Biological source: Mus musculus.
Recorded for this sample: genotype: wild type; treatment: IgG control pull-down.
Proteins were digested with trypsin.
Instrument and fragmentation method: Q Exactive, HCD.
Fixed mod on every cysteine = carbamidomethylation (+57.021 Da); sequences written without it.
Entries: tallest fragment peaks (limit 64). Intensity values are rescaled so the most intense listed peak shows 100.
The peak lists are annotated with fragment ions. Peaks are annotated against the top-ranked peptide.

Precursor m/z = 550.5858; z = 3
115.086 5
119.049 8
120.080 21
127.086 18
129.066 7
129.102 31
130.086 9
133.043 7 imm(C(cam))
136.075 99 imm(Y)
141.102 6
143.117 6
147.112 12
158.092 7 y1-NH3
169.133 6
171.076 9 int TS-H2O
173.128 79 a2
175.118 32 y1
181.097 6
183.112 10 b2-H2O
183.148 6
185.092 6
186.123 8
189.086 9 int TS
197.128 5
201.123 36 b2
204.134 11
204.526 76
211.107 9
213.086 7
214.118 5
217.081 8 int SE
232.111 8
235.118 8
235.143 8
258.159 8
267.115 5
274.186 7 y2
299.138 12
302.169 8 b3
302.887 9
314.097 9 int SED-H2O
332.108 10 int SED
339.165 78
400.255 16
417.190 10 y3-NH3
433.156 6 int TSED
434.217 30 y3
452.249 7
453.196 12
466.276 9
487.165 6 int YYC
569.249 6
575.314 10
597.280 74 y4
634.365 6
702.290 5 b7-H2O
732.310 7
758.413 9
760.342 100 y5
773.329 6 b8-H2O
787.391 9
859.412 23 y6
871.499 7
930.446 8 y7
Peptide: SLTSEDSAVYYCVR - 0.99
PTMs: only the fixed ones | Chemical formula: C70H108N18O26S | Precursor mass error: -2.9 ppm | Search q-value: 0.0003 | Protein: Anti-H5N1 hemagglutinin monoclonal anitbody H5M9 heavy chain (U5LP42) | Taxon: Mus musculus | Observed mass: 1648.736 Da